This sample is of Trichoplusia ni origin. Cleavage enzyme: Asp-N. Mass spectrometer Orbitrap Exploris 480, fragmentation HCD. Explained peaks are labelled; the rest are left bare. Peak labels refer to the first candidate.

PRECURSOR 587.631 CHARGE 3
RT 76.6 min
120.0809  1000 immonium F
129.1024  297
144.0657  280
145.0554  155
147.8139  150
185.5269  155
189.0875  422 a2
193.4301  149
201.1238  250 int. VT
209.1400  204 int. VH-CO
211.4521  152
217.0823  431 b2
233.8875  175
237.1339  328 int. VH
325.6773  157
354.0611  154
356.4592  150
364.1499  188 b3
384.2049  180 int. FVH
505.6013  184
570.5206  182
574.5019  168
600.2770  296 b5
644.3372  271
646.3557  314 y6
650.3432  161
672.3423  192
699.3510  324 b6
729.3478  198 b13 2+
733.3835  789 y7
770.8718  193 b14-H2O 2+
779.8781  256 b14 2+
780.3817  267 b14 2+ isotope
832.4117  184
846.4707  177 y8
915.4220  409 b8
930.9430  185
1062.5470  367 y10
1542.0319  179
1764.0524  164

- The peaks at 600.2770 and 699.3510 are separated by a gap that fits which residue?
  The peaks are 99.0740 apart, matching valine (V) with residue mass 99.0684.

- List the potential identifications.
  DTFVHVTDLSGRETIA, probability 99%

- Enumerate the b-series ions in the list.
  b2, b3, b5, b6, b8, b13 and b14.